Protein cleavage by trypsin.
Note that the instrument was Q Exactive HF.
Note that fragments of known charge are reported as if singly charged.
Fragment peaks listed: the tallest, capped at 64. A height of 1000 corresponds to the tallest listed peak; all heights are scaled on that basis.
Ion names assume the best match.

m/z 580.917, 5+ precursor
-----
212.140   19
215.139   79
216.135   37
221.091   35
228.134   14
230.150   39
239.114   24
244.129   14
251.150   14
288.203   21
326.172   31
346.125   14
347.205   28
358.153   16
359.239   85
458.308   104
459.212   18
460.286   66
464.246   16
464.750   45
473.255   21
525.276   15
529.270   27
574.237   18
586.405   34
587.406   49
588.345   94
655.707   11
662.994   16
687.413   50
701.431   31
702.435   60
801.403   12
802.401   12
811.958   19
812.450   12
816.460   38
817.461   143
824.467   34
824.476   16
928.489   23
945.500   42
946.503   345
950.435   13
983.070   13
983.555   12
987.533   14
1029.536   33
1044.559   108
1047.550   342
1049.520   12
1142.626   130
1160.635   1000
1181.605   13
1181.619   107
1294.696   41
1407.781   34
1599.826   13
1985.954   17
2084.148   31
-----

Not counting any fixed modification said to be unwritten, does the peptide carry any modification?
No modifications to list.

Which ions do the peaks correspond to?
b2-H2O = 212.140 | b2 = 230.150 | y3 = 347.205 | y4 = 460.286 | y5 = 588.345 | y18+++ = 655.707 | y6 = 687.413 | y14++ = 811.958 | y7 = 824.476 | y18++ = 983.070 | y8 = 987.533 | y9 = 1044.559 | y10 = 1181.619 | y11 = 1294.696 | y12 = 1407.781 | y19-H2O = 2084.148

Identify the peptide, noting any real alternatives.
1. TKGYFTTHTAAVSKILHGYHVQITAR - 99%

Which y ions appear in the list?
y3, y4, y5, y6, y7, y8, y9, y10, y11, y12, y14 and y18.